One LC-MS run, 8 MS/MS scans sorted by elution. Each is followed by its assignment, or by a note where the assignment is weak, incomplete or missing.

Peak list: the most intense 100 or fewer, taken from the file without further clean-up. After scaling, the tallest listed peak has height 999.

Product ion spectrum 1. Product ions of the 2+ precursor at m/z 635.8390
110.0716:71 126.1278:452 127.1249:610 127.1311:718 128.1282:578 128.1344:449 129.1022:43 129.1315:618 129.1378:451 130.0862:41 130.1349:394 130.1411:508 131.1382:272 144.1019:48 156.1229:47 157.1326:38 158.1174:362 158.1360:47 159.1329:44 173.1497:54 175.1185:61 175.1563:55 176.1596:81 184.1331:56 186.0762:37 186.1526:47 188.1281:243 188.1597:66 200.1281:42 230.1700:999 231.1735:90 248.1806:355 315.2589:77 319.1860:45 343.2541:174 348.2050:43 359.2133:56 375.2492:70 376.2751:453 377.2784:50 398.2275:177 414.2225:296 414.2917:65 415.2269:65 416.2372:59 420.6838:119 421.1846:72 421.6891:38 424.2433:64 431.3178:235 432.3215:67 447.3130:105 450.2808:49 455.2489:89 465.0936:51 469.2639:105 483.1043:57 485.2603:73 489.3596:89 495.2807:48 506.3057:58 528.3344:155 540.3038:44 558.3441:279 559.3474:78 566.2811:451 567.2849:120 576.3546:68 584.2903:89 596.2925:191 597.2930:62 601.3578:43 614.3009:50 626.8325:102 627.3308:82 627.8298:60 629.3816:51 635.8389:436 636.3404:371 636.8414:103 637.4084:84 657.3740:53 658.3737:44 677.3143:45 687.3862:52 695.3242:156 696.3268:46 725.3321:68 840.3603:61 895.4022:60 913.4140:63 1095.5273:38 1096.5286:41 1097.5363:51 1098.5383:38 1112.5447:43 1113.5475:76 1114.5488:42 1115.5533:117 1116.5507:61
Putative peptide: (tmt)-LANEEAK(tmt), carrying a calcium ion in place of two protons (+37.947 Da) at an undetermined site, probability 0.90
From protein: Nebulin (Neb, A0A571BF58)
Interpreted peaks:
- tag reporter, 126.1278
- tag reporter, 127.1249
- tag reporter, 127.1311
- tag reporter, 128.1282
- tag reporter, 128.1344
- tag reporter, 129.1315
- tag reporter, 129.1378
- tag reporter, 130.1349
- tag reporter, 130.1411
- tag reporter, 131.1382
- cleaved tag, 230.1700
- cleaved tag isotope, 231.1735
- a1, 315.2589
- b1, 343.2541
- y1, 376.2751
- y1 isotope, 377.2784
- b2, 414.2917
- y5-NH3++, 420.6838
- y5-NH3++ isotope, 421.1846
- y5-NH3++ 2nd isotope, 421.6891
- y2, 447.3130
- b3, 528.3344
- y3-H2O, 558.3441
- y3-H2O isotope, 559.3474
- y3, 576.3546
- precursor-H2O++, 626.8325
- precursor-H2O++ isotope, 627.3308
- precursor-H2O++ 2nd isotope, 627.8298
- precursor++, 635.8389
- precursor++ isotope, 636.3404
- precursor++ 2nd isotope, 636.8414
- b4-H2O, 677.3143
- b4, 695.3242
- b4 isotope, 696.3268
- y4-H2O, 725.3321
- y5-NH3, 840.3603
- b6, 895.4022

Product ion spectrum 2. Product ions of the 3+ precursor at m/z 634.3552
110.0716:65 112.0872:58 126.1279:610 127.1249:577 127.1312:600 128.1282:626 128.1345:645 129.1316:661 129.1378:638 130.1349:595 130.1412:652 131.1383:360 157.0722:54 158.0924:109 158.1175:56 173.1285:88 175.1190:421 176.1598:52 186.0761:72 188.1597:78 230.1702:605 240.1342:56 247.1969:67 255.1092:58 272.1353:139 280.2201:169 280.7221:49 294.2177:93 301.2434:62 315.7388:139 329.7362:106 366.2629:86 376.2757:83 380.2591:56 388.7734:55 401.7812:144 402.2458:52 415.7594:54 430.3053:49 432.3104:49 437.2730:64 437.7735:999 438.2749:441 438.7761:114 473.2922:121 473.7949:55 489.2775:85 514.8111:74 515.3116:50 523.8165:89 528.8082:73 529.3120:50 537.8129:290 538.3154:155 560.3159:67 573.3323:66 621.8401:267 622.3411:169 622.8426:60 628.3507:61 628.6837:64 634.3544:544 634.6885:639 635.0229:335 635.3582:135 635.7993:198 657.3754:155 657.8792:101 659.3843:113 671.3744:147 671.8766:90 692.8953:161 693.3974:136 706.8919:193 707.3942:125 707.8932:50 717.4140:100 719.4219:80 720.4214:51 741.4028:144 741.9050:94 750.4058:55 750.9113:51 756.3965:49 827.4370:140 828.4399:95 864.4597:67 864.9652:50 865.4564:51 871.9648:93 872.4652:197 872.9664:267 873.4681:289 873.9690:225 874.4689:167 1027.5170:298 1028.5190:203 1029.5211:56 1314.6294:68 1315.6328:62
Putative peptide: (tmt)-K(tmt)ATDAEAD(-h2o)VASLNR, probability 0.90
Precursor error: +0.9 ppm; Share of listed intensity explained: 77%; Order not shown by the fragments: L12-N13
Interpreted peaks:
- R-NH3 immonium, 112.0872
- tag reporter, 126.1279
- tag reporter, 127.1249
- tag reporter, 127.1312
- tag reporter, 128.1282
- tag reporter, 128.1345
- tag reporter, 129.1316
- tag reporter, 129.1378
- tag reporter, 130.1349
- tag reporter, 130.1412
- tag reporter, 131.1383
- y1-NH3, 158.0924
- y1, 175.1190
- cleaved tag, 230.1702
- y2-NH3, 272.1353
- b1++, 294.2177
- b2++, 329.7362
- b3++, 380.2591
- y3, 402.2458
- b4++, 437.7735
- b4++ isotope, 438.2749
- b4++ 2nd isotope, 438.7761
- b5++, 473.2922
- b5++ isotope, 473.7949
- y4, 489.2775
- b6-H2O++, 528.8082
- b6-H2O++ isotope, 529.3120
- b6++, 537.8129
- b6++ isotope, 538.3154
- y5, 560.3159
- b7++, 573.3323
- b8++, 621.8401
- b8++ isotope, 622.3411
- b8++ 2nd isotope, 622.8426
- precursor-H2O+++, 628.3507
- precursor-H2O+++ isotope, 628.6837
- precursor+++, 634.3544
- precursor+++ isotope, 634.6885
- precursor+++ 2nd isotope, 635.0229
- precursor+++ 3rd isotope, 635.3582
- y6, 659.3843
- b9++, 671.3744
- b9++ isotope, 671.8766
- b10++, 706.8919
- b10++ isotope, 707.3942
- b10++ 2nd isotope, 707.8932
- b11-H2O++, 741.4028
- b11-H2O++ isotope, 741.9050
- b11++, 750.4058
- b11++ isotope, 750.9113
- y7, 756.3965
- y8, 827.4370
- y8 isotope, 828.4399
- y10, 1027.5170
- y10 isotope, 1028.5190
- y10 2nd isotope, 1029.5211
- y13, 1314.6294
- y13 isotope, 1315.6328

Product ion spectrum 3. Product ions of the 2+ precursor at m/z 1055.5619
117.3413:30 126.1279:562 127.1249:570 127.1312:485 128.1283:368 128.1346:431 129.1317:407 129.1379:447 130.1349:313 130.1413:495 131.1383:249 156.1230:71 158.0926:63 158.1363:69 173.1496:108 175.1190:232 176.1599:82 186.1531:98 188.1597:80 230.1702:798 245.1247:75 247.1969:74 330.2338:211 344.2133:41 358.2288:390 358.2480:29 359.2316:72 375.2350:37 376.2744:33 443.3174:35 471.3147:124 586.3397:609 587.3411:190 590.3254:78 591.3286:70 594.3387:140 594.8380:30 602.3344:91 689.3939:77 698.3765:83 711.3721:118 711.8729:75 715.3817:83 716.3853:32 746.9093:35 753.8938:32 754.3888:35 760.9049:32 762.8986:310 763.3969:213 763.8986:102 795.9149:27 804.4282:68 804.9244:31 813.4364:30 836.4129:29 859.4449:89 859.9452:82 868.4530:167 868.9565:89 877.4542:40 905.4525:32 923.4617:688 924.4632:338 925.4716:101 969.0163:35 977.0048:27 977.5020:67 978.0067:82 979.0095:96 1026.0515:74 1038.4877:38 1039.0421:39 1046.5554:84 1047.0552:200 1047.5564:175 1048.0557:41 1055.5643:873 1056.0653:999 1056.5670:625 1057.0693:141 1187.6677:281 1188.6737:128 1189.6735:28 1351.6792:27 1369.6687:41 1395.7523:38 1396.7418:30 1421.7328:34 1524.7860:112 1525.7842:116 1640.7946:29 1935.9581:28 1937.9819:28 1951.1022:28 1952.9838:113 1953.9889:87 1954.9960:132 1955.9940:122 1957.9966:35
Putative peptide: (tmt)-QLDEK(tmt)DAM(diox)VSQLSR, probability 0.90
Precursor error: -2.3 ppm; Share of listed intensity explained: 86%; From protein: Myosin-4 (Myh4, Q5SX39); Order not shown by the fragments: A7-M8, L12-S13
Interpreted peaks:
- tag reporter, 126.1279
- tag reporter, 127.1249
- tag reporter, 127.1312
- tag reporter, 128.1283
- tag reporter, 128.1346
- tag reporter, 129.1317
- tag reporter, 129.1379
- tag reporter, 130.1349
- tag reporter, 130.1413
- tag reporter, 131.1383
- y1-NH3, 158.0926
- y1, 175.1190
- cleaved tag, 230.1702
- y2-NH3, 245.1247
- a1, 330.2338
- b1, 358.2288
- b1 isotope, 359.2316
- y3, 375.2350
- a2, 443.3174
- b2, 471.3147
- b3, 586.3397
- b3 isotope, 587.3411
- y5, 590.3254
- int DEK(tmt), 602.3344
- y6, 689.3939
- y10++, 698.3765
- b8++, 711.3721
- b8++ isotope, 711.8729
- b4, 715.3817
- b4 isotope, 716.3853
- y11-H2O++, 753.8938
- y11-NH3++, 754.3888
- b9++, 760.9049
- y11++, 762.8986
- y11++ isotope, 763.3969
- y11++ 2nd isotope, 763.8986
- b10-NH3++, 795.9149
- b10++, 804.4282
- b10++ isotope, 804.9244
- b11-H2O++, 859.4449
- b11-H2O++ isotope, 859.9452
- b11++, 868.4530
- b11++ isotope, 868.9565
- y8-H2O, 905.4525
- y8, 923.4617
- y8 isotope, 924.4632
- y8 2nd isotope, 925.4716
- y9, 1038.4877
- precursor-H2O++, 1046.5554
- precursor-NH3++, 1047.0552
- precursor-NH3++ isotope, 1047.5564
- precursor-NH3++ 2nd isotope, 1048.0557
- precursor++, 1055.5643
- precursor++ isotope, 1056.0653
- precursor++ 2nd isotope, 1056.5670
- precursor++ 3rd isotope, 1057.0693
- b6, 1187.6677
- b6 isotope, 1188.6737
- b6 2nd isotope, 1189.6735
- y10, 1395.7523
- b8, 1421.7328
- y11, 1524.7860
- y11 isotope, 1525.7842

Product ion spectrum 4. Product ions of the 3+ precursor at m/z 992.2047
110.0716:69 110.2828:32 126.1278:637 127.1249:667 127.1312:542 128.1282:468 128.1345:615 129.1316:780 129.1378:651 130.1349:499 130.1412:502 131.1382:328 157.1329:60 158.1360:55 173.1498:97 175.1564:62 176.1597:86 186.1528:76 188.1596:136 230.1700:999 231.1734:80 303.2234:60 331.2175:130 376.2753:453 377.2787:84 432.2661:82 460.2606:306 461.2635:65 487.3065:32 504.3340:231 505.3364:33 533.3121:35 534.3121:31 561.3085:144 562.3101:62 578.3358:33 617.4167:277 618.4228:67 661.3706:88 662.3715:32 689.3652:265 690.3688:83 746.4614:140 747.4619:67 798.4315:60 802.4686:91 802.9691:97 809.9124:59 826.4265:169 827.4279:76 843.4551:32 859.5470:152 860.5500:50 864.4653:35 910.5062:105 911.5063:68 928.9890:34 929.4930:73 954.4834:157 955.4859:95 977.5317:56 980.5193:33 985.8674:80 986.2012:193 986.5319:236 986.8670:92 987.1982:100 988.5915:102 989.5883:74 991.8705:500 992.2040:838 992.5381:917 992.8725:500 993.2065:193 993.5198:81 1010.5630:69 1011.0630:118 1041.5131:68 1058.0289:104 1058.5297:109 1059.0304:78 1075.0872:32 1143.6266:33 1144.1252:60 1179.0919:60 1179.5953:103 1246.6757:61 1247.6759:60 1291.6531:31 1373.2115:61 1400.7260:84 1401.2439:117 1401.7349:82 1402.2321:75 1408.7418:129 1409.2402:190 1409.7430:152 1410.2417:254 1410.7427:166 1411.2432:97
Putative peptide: (tmt)-TETQHQSLSEK(tmt)EEEIELQK(tmt) picked at isotope +1, probability 0.99
Share of listed intensity explained: 85%; From protein: Xin actin-binding repeat-containing protein 2 (Xirp2, Q4U4S6); Order not shown by the fragments: S9-E10
Interpreted peaks:
- H immonium, 110.0716
- tag reporter, 126.1278
- tag reporter, 127.1249
- tag reporter, 127.1312
- tag reporter, 128.1282
- tag reporter, 128.1345
- tag reporter, 129.1316
- tag reporter, 129.1378
- tag reporter, 130.1349
- tag reporter, 130.1412
- tag reporter, 131.1382
- cleaved tag, 230.1700
- cleaved tag isotope, 231.1734
- a1, 303.2234
- b1, 331.2175
- y1, 376.2753
- y1 isotope, 377.2787
- a2, 432.2661
- b2, 460.2606
- b2 isotope, 461.2635
- y2-NH3, 487.3065
- y2, 504.3340
- y2 isotope, 505.3364
- a3, 533.3121
- a3 isotope, 534.3121
- b3, 561.3085
- b3 isotope, 562.3101
- y3, 617.4167
- y3 isotope, 618.4228
- a4, 661.3706
- a4 isotope, 662.3715
- b4, 689.3652
- b4 isotope, 690.3688
- y4, 746.4614
- y4 isotope, 747.4619
- a5, 798.4315
- y9++, 802.4686
- y9++ isotope, 802.9691
- b5, 826.4265
- b5 isotope, 827.4279
- y5, 859.5470
- y5 isotope, 860.5500
- b11++, 864.4653
- y11++, 910.5062
- b12++, 928.9890
- b12++ isotope, 929.4930
- b6, 954.4834
- b6 isotope, 955.4859
- precursor-H2O+++, 985.8674
- precursor-NH3+++, 986.2012
- precursor-NH3+++ isotope, 986.5319
- precursor-NH3+++ 2nd isotope, 986.8670
- precursor-NH3+++ 3rd isotope, 987.1982
- y6, 988.5915
- y6 isotope, 989.5883
- precursor+++, 991.8705
- precursor+++ isotope, 992.2040
- precursor+++ 2nd isotope, 992.5381
- precursor+++ 3rd isotope, 992.8725
- y13++, 1010.5630
- y13++ isotope, 1011.0630
- b7, 1041.5131
- b14++, 1058.0289
- b14++ isotope, 1058.5297
- b14++ 2nd isotope, 1059.0304
- b16++, 1179.0919
- b16++ isotope, 1179.5953
- y8, 1246.6757
- y8 isotope, 1247.6759

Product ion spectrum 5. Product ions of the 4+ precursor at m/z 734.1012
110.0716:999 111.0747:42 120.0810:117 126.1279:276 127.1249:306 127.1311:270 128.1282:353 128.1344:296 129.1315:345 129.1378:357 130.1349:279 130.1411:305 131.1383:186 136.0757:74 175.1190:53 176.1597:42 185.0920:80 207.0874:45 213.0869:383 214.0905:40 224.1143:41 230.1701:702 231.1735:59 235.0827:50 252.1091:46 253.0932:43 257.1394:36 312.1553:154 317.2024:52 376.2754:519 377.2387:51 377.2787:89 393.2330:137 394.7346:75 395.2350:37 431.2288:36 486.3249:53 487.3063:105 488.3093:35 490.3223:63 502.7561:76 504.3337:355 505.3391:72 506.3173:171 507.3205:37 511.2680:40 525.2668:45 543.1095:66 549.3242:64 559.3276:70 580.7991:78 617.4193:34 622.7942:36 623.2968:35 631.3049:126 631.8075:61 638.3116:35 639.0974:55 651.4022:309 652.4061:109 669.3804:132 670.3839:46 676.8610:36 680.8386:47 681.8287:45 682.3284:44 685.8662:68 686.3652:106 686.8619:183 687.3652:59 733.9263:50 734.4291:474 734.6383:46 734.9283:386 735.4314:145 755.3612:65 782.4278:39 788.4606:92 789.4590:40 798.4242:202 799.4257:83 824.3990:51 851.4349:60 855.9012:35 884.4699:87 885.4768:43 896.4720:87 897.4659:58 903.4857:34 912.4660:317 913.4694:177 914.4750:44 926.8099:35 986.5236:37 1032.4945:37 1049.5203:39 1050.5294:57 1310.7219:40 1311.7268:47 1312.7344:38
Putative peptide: unassigned

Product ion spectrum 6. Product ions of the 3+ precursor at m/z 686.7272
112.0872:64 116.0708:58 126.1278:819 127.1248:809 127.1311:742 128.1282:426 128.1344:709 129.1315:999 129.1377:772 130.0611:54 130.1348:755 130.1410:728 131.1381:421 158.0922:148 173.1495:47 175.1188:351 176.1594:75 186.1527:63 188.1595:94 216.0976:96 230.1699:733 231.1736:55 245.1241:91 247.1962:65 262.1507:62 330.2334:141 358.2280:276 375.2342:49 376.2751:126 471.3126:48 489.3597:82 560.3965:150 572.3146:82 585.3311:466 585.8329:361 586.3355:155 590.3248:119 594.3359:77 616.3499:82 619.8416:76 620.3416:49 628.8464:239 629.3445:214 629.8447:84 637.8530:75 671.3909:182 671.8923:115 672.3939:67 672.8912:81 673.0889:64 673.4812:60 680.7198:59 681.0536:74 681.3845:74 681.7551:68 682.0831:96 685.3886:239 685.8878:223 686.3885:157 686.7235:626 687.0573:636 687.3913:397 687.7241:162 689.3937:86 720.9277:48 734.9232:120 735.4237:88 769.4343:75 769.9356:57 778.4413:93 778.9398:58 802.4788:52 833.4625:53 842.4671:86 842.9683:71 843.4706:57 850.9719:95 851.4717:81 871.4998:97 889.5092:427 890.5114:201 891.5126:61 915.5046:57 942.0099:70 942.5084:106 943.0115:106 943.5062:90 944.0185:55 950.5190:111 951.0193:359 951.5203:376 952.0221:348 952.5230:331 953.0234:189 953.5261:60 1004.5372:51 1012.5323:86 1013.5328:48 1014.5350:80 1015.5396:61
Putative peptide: (tmt)-QLD(-h2o)EK(tmt)DSLVSQLSR, probability 0.75; or (tmt)-QLDE(-h2o)K(tmt)DSLVSQLSR, probability 0.10
From protein: Myosin-1 (Myh1, Q5SX40)
Interpreted peaks for the first candidate:
- R-NH3 immonium, 112.0872
- tag reporter, 126.1278
- tag reporter, 127.1248
- tag reporter, 127.1311
- tag reporter, 128.1282
- tag reporter, 128.1344
- tag reporter, 129.1315
- tag reporter, 129.1377
- tag reporter, 130.1348
- tag reporter, 130.1410
- tag reporter, 131.1381
- y1-NH3, 158.0922
- y1, 175.1188
- int SQ, 216.0976
- cleaved tag, 230.1699
- cleaved tag isotope, 231.1736
- y2-NH3, 245.1241
- y2, 262.1507
- a1, 330.2334
- b1, 358.2280
- y3, 375.2342
- b2, 471.3126
- y5-H2O, 572.3146
- b6++, 585.3311
- b6++ isotope, 585.8329
- b6++ 2nd isotope, 586.3355
- y5, 590.3248
- b7-H2O++, 619.8416
- b7-H2O++ isotope, 620.3416
- b7++, 628.8464
- b7++ isotope, 629.3445
- b7++ 2nd isotope, 629.8447
- precursor-H2O+++, 680.7198
- precursor-H2O+++ isotope, 681.0536
- precursor-H2O+++ 2nd isotope, 681.3845
- precursor+++, 686.7235
- precursor+++ isotope, 687.0573
- precursor+++ 2nd isotope, 687.3913
- precursor+++ 3rd isotope, 687.7241
- y6, 689.3937
- b9++, 734.9232
- b9++ isotope, 735.4237
- b10-H2O++, 769.4343
- b10-H2O++ isotope, 769.9356
- b10++, 778.4413
- b10++ isotope, 778.9398
- y7, 802.4788
- b11-H2O++, 833.4625
- b11++, 842.4671
- b11++ isotope, 842.9683
- b11++ 2nd isotope, 843.4706
- y13++, 850.9719
- y13++ isotope, 851.4717
- y8-H2O, 871.4998
- y8, 889.5092
- y8 isotope, 890.5114
- y8 2nd isotope, 891.5126
- y9, 1004.5372

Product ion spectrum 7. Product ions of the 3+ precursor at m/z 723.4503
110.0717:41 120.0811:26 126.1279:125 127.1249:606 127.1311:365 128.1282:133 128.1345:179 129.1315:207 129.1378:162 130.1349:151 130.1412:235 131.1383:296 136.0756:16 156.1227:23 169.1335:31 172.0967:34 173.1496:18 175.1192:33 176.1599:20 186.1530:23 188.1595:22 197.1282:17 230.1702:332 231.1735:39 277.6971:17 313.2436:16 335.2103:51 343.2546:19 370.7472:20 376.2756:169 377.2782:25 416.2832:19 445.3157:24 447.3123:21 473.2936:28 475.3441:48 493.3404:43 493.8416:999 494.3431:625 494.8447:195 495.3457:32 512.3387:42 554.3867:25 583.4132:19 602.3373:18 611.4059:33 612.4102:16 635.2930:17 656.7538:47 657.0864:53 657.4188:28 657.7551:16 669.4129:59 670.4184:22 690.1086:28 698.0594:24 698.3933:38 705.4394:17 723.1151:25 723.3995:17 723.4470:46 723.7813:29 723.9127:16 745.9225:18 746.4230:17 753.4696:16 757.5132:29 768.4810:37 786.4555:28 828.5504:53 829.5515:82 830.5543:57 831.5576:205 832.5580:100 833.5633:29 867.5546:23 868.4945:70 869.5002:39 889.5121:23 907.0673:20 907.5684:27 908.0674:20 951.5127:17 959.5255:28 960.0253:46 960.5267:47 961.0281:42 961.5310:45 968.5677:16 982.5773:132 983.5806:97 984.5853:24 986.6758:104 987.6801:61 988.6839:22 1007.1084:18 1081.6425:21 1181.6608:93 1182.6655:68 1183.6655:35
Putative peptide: (tmt)-VPVK(succ)DVVDPGK(tmt)VK(tmt) picked at isotope +1, probability 0.90
Share of listed intensity explained: 72%; From protein: Filamin-C (Flnc, Q8VHX6); Order not shown by the fragments: V1-K4, V6-D8, G10-K11
Interpreted peaks:
- tag reporter, 126.1279
- tag reporter, 127.1249
- tag reporter, 127.1311
- tag reporter, 128.1282
- tag reporter, 128.1345
- tag reporter, 129.1315
- tag reporter, 129.1378
- tag reporter, 130.1349
- tag reporter, 130.1412
- tag reporter, 131.1383
- int PV-CO, 169.1335
- int PV, 197.1282
- cleaved tag, 230.1702
- cleaved tag isotope, 231.1735
- y1, 376.2756
- y1 isotope, 377.2782
- y4++, 445.3157
- y2, 475.3441
- y5++, 493.8416
- y5++ isotope, 494.3431
- y5++ 2nd isotope, 494.8447
- y5++ 3rd isotope, 495.3457
- int PGK(tmt), 512.3387
- int PGK(tmt)V, 611.4059
- int PGK(tmt)V isotope, 612.4102
- precursor+++, 723.1151
- precursor+++ isotope, 723.4470
- precursor+++ 2nd isotope, 723.7813
- b4, 753.4696
- b5, 868.4945
- b5 isotope, 869.5002
- y5, 986.6758
- y5 isotope, 987.6801
- y5 2nd isotope, 988.6839
- b8, 1181.6608
- b8 isotope, 1182.6655
- b8 2nd isotope, 1183.6655

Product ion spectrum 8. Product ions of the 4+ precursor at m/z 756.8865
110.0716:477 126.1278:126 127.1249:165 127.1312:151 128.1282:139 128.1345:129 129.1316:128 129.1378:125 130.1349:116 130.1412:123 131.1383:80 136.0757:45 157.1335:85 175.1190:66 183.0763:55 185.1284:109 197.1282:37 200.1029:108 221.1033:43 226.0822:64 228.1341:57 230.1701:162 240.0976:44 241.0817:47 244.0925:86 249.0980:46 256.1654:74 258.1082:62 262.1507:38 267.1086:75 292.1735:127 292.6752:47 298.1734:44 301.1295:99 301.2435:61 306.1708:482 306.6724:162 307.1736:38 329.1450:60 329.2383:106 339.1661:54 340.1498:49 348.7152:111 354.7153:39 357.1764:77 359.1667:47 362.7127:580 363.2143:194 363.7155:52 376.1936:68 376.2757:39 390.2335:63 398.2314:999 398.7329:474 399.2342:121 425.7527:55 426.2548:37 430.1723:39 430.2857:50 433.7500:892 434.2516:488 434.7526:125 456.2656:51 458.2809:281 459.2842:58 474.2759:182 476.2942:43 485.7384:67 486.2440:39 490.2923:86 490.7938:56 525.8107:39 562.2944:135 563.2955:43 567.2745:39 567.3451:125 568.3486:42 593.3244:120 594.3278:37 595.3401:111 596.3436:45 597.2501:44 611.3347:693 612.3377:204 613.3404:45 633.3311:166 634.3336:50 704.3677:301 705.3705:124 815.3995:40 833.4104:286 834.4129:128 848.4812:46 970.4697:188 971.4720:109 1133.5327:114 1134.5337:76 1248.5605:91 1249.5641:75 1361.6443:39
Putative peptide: unassigned

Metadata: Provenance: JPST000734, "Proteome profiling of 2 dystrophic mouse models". In terms of species, the sample is from Mus musculus. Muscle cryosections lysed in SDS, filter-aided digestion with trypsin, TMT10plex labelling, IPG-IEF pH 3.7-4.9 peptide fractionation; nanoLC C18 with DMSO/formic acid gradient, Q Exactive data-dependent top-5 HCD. The sample: strain: C57BL/6 background; material: tibialis anterior muscle; health: mixed: healthy and Duchenne muscular dystrophy models; multiplexed genotypes: wild type, mdx, mdx52 (3 mice each); fraction: IEF fraction 52. Proteolytic enzyme: trypsin. MS instrument: Q Exactive | fragmentation: HCD.